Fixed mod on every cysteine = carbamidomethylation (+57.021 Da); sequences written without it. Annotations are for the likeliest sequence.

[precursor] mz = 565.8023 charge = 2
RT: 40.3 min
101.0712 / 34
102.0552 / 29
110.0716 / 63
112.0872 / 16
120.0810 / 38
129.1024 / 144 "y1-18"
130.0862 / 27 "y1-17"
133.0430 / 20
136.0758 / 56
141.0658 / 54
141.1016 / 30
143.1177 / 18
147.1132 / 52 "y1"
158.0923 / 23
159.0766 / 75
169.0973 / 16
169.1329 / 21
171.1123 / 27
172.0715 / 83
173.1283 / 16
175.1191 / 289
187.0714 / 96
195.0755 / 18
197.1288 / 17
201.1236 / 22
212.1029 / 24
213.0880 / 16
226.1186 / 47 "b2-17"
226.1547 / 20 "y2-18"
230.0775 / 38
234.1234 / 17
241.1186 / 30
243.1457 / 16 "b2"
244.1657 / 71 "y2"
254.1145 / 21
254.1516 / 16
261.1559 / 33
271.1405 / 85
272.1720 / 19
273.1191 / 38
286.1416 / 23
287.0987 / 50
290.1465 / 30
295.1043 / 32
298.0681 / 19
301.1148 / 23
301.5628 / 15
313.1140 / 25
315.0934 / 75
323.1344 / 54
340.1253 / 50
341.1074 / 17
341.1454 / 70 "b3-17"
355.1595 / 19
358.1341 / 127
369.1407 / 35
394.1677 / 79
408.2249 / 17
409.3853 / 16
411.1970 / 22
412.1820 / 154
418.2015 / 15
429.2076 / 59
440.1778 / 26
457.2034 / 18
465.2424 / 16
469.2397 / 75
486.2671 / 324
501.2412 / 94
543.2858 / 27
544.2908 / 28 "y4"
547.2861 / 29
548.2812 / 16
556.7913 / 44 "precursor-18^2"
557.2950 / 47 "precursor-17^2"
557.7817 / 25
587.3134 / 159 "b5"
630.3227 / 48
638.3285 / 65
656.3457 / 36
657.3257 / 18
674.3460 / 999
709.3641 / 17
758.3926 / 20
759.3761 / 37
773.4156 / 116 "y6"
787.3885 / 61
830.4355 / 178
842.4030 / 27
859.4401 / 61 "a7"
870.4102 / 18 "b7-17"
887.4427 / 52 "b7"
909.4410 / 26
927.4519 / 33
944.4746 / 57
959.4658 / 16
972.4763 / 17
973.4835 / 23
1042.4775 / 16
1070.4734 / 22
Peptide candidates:
- KNDTKNWPK (confidence 0.90)
Mods: none; Calculated mass: 1129.5880 Da; Bond coverage: 5 of 8; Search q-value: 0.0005; Observed mass: 1129.590 Da; Residues the ladder does not order: K1-N2, T4-K5, N6-W7

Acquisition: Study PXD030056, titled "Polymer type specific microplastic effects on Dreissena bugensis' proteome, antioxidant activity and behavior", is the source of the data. The sample comes from Dreissena rostriformis bugensis. The sample: material: digestive gland. The peptides result from digestion with trypsin. The experiment used Q Exactive HF-X as its mass spectrometer.